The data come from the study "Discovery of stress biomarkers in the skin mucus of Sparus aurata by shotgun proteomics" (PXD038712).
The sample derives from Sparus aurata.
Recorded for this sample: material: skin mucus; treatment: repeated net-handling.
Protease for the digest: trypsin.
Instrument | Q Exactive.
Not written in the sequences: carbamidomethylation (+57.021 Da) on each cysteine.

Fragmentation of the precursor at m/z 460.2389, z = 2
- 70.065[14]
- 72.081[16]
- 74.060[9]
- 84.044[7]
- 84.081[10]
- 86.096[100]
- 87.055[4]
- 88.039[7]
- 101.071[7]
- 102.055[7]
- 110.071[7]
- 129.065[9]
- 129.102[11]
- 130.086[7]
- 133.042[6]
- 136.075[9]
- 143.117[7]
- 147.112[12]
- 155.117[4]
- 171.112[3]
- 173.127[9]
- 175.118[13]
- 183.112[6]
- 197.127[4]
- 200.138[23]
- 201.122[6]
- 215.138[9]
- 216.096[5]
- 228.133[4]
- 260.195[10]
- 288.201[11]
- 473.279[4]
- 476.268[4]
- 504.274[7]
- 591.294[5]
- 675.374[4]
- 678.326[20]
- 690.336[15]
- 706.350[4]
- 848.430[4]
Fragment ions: 84.044 [immonium E-18], 84.081 [immonium K-17], 86.096 [immonium L/I], 88.039 [immonium D], 101.071 [a2], 102.055 [immonium E], 129.065 [b2], 129.102 [y1-18], 130.086 [y1-17], 143.117 [internal GL-28], 147.112 [y1], 171.112 [internal GL], 173.127 [internal LS-28], 183.112 [internal LS-18], 201.122 [internal LS], 260.195 [y2], 476.268 [y4], 591.294 [y5], 678.326 [y6], 848.430 [y8]
Best hit: AGLSDSEIK 98%
Chemical formula: C38H66N10O16; Theoretical neutral mass: 918.4658 Da; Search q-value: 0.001; Protein: Glutathione S-transferase kappa (gstk1, A0A671WAQ9); Measured neutral mass: 918.463 Da; Stretches of unproven order: S6-E7